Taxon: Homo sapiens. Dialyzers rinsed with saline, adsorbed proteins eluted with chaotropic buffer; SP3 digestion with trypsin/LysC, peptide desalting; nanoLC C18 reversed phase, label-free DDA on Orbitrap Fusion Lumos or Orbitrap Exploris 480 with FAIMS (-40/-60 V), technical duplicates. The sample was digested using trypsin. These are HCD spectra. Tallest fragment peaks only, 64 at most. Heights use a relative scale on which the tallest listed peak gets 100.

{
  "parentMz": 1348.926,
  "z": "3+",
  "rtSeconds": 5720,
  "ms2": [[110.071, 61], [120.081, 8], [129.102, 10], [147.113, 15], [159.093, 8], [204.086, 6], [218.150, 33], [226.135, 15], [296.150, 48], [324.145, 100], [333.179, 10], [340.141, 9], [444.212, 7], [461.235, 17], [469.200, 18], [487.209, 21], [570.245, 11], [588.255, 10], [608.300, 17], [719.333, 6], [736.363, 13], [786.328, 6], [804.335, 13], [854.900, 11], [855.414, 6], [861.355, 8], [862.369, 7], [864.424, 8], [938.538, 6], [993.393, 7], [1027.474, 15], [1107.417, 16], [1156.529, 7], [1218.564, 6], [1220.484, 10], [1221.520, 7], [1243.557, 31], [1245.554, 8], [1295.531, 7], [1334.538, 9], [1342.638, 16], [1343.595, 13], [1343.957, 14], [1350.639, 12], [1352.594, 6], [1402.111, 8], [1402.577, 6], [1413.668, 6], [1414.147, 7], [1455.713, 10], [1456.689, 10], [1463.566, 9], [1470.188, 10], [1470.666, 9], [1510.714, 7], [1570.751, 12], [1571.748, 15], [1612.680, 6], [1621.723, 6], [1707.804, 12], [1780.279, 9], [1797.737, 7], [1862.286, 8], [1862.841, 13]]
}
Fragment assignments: {"147.113": "y1+", "218.150": "y2+", "333.179": "y3+", "461.235": "y4+", "608.300": "y5+", "736.363": "y6+", "864.424": "y7+", "1027.474": "y8+", "1156.529": "y9+", "1243.557": "y10+", "1342.638": "y11+", "1455.713": "y12+", "1570.751": "y13+", "1707.804": "y14+", "324.145": "b2+", "487.209": "b3+", "588.255": "b4+", "804.335": "b6+", "861.355": "b7+", "1107.417": "b9+", "1220.484": "b10+", "1334.538": "b11+", "1463.566": "b12+", "1295.531": "b22++", "129.102": "y1-H2O+", "444.212": "y4-NH3+", "719.333": "y6-NH3+", "469.200": "b3-H2O+", "570.245": "b4-H2O+", "786.328": "b6-H2O+", "296.150": "a2+", "110.071": "H immonium", "120.081": "F immonium", "159.093": "W immonium", "1571.748": "y13+ isotope"}
Likeliest peptide: HWYTSEGMDINEFGEAENNIHDLVSEYQQFQDAK (confidence 0.99)
PTMs: none
Formula: C177H250N46O62S
Matched intensity: 72%
Backbone bonds with an ion: 23 of 33
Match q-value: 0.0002
Taxon: Homo sapiens
Neutral mass: 4043.756 Da
Order not shown by the fragments: H1-W2, S5-E6, M8-D9, F13-I20